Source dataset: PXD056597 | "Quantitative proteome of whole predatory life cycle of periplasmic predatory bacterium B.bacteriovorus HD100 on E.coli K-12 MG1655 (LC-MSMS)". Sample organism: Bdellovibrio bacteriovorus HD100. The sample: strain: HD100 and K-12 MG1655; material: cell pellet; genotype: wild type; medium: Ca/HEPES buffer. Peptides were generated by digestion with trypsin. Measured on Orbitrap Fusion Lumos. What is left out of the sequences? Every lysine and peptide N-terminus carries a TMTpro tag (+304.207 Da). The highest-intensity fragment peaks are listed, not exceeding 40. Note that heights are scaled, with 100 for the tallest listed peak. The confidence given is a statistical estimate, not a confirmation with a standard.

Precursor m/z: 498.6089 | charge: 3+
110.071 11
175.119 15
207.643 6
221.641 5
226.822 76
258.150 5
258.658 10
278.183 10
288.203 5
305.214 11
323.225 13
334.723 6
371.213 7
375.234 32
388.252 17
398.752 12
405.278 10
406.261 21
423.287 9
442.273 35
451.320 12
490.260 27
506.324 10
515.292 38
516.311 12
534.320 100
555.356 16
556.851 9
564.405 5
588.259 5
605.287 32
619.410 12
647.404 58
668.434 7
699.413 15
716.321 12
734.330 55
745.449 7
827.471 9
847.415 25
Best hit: TQLLEDDSLR (prob. 99%)
Calculated monoisotopic mass: 1492.8058 Da
Explained intensity: 55%
Source protein: Similar to cell wall-associated protein wapA (Bd0109, Q6MRH5)
Measured neutral mass: 1492.805 Da
Residues whose order the peaks leave open: none
Peak annotations: y1 175.119, y2 288.203, intact tag 305.214, y3 375.234, b1 406.261, y4 490.260, a2 506.324, b2-H2O 516.311, b2 534.320, y5-NH3 588.259, y5 605.287, a3 619.410, b3 647.404, y6-H2O 716.321, y6 734.330, y7 847.415